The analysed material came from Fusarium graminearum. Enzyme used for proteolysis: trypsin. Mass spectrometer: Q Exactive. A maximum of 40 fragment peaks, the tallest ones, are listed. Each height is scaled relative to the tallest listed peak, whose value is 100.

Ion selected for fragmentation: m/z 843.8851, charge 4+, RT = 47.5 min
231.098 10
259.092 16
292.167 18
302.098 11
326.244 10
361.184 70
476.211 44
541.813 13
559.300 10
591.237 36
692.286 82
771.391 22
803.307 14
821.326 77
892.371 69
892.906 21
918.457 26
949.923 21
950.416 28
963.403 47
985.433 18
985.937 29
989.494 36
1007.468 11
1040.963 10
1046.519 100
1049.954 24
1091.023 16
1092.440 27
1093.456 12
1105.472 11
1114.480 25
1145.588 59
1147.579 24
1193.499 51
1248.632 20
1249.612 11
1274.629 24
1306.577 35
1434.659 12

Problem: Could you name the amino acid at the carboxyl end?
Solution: It is arginine (R).

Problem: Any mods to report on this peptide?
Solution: Negative.

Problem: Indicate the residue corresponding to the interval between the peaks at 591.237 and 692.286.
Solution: The observed gap, 101.049, agrees with the residue mass of threonine (T), 101.048.

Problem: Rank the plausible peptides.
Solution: KLGLDEDFAGVEEADGEYKLTEAAETDDGER (near certain)

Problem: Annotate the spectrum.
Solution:
231.098: internal-TE
259.092: internal-EE
292.167: internal-YK
302.098: internal-DGE
361.184: y3
476.211: y4
591.237: y5
692.286: y6
771.391: b7
821.326: y7
892.371: y8
918.457: b8
949.923: y17++
950.416: y17++ iso1
963.403: y9
985.433: y18++
985.937: y18++ iso1
989.494: b9
1040.963: y19-H2O++
1046.519: b10
1049.954: y19++
1092.440: y10
1105.472: y20-H2O++
1114.480: y20++
1145.588: b11
1193.499: y11
1274.629: b12
1306.577: y12
1434.659: y13